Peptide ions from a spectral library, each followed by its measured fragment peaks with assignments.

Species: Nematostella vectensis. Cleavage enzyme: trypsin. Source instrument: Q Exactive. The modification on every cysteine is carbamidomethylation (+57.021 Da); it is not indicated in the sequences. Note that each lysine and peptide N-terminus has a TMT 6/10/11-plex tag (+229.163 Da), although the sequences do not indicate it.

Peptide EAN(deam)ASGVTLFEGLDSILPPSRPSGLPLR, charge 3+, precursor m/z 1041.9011
- 120.081	0.13 = immonium F
- 175.118	0.54 = y1
- 176.159	0.09
- 230.169	0.35 = whole tag
- 277.117	0.09 = internal FE
- 331.216	0.13 = a1
- 359.211	0.26 = b1
- 376.274	0.11
- 385.254	0.08 = y3
- 430.250	0.09 = b2
- 545.274	0.61 = b3
- 616.310	0.12 = b4
- 739.443	0.18 = y7
- 760.363	0.17 = b6
- 859.431	0.24 = b7
- 942.468	0.21 = b8-H2O
- 960.479	0.29 = b8
- 1055.552	0.27 = b9-H2O
- 1073.564	0.18 = b9
- 1134.662	0.08
- 1159.653	0.71 = y11-NH3
- 1176.680	0.50 = y11
- 1220.632	0.11 = b10
- 1272.742	0.08 = y12-NH3
- 1289.769	0.08 = y12
- 1349.676	0.11 = b11
- 1383.238	0.09 = y27^2
- 1405.677	0.08
- 1483.281	0.08
- 1489.878	1.00 = y14
- 1634.809	0.12 = b14
- 1775.008	0.16 = y17
- 2083.137	0.21
- 2508.373	0.07 = y24
- 2579.408	0.28 = y25
- 2695.434	0.11
- 2766.475	0.21
- 2949.537	0.14
- 2966.551	0.44
- 3105.668	0.13
Confidence: 99%

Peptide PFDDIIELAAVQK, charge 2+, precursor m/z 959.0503
- 110.070	0.04
- 120.080	0.08 = immonium F
- 136.074	0.04
- 159.090	0.13
- 175.117	0.07
- 175.154	0.08
- 188.157	0.10
- 202.105	0.04
- 230.167	1.00 = whole tag
- 376.271	0.33 = y1
- 446.292	0.07 = a2
- 474.286	0.06 = b2
- 487.301	0.04 = y2-NH3
- 504.328	0.31 = y2
- 589.310	0.30 = b3
- 603.395	0.16 = y3
- 674.432	0.15 = y4
- 694.399	0.03
- 704.336	0.51 = b4
- 716.359	0.05
- 745.467	0.12 = y5
- 817.418	0.17 = b5
- 856.395	0.05
- 858.550	0.09 = y6
- 930.502	0.12 = b6
- 987.593	0.09 = y7
- 1059.543	0.22 = b7
- 1100.675	0.08 = y8
- 1172.628	0.10 = b8
- 1213.757	0.05 = y9
- 1243.665	0.09 = b9
- 1314.701	0.07 = b10
- 1328.783	0.04 = y10
- 1329.784	0.09
- 1414.767	0.08
- 1688.936	0.05
- 1743.942	0.04
- 1759.970	0.04
- 1760.969	0.17
- 1900.075	0.05
Confidence: 99%